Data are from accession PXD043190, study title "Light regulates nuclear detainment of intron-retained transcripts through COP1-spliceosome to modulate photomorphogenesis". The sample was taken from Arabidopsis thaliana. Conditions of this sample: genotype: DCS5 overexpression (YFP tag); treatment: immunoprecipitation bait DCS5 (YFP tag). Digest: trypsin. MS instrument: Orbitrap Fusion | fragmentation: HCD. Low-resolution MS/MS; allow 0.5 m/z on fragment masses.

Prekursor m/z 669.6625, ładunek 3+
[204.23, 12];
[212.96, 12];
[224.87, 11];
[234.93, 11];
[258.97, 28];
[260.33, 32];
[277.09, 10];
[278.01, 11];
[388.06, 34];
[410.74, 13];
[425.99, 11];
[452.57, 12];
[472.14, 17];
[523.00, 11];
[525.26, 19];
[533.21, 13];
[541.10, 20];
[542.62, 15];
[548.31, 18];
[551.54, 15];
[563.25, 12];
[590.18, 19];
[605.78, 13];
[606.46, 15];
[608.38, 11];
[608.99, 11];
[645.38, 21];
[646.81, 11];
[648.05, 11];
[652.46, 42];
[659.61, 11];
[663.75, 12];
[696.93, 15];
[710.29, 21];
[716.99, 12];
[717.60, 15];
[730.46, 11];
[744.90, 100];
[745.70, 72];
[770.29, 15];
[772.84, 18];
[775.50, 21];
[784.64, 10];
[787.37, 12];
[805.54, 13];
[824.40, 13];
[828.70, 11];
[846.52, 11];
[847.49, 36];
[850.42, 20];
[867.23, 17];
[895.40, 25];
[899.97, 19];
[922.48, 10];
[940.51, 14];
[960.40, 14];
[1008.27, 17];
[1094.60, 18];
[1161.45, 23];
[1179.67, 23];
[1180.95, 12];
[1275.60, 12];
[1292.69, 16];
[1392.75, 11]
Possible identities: {"EM[Oxidation]EIPVIDFAELDGEKR": "90%"}
Monoisotopic mass: 2005.9667 Da
Backbone bonds with an ion: 7 of 16
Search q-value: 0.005
Protein: 1-aminocyclopropane-1-carboxylate oxidase 1 (ACO1, Q9ZUN4)
Location: 8-24
Observed mass: 2005.966 Da
Stretches of unproven order: E1-M2, E3-I4, P5-V6, F9-A10, L12-R17
Ions assigned: 717.60 = y6 | 846.52 = y7 | 533.21 = y9^2+ | 1179.67 = y10 | 590.18 = y10^2+ | 1292.69 = y11 | 646.81 = y11^2+ | 744.90 = y13^2+ | 277.09 = b2 | 260.33 = b4^2+ | 1161.45 = b10 | 388.06 = b3-H2O or y10-H2O^3+ | 472.14 = b8^2+ or y4-NH3 | 663.75 = p-H2O^3+